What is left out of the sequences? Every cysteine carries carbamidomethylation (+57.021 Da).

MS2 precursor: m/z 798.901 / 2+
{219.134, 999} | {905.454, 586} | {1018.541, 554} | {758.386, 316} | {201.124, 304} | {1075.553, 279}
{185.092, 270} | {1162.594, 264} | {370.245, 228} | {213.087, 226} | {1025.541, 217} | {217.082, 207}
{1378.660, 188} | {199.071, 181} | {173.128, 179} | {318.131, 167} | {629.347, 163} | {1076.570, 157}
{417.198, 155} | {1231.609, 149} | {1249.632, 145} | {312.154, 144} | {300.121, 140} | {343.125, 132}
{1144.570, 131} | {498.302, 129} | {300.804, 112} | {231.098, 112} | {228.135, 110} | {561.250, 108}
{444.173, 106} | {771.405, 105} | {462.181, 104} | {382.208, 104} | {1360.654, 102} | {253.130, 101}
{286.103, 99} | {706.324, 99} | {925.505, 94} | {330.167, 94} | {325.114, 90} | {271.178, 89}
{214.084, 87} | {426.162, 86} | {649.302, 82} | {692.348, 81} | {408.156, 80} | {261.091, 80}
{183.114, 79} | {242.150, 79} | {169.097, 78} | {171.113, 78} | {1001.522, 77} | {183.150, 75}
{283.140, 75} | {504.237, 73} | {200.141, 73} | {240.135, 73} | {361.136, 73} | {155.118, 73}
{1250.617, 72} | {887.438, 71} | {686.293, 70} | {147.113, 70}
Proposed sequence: KAAVQMEFLGSSETV (almost certain)
PTMs: none
Intensity explained: 70%
Bonds covered: 12 of 14
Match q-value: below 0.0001
Protein match: Solute carrier family 2, facilitated glucose transporter member 2 (Slc2a2, Q68FZ1)
Position in protein: 508-522
Neutral mass: 1595.787 Da
Matched peaks:
  219.13 y2
  692.35 y7
  200.14 b2
  271.18 b3
  370.25 b4
  498.30 b5
  629.35 b6
  758.39 b7
  905.45 b8
  1018.54 b9
  1075.55 b10
  1162.59 b11
  1249.63 b12
  1378.66 b13
  201.12 y2-H2O
  330.17 y3-H2O
  417.20 y4-H2O
  504.24 y5-H2O
  561.25 y6-H2O
  183.11 b2-NH3
  887.44 b8-H2O
  1001.52 b9-NH3
  1144.57 b11-H2O
  1231.61 b12-H2O
  1360.65 b13-H2O
  171.11 int(AV)
  199.07 int(SE-H2O)
  213.09 int(ET-H2O)
  217.08 int(SE)
  228.14 int(VQ)
  231.10 int(ET)
  242.15 int(AAV)
  261.09 int(ME)
  300.12 int(SET-H2O)
  318.13 int(SET)
  361.14 int(GSSE)
  408.16 int(MEF)

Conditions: The sample was sourced from Rattus norvegicus. The sample: strain: Sprague-Dawley; material: liver; treatment: none (standard diet alone); dose: 0 mg/kg body weight; medium: standard diet; time: 12 weeks. The enzyme used for digestion was trypsin. Fragment spectra were generated by HCD and measured on Q Exactive.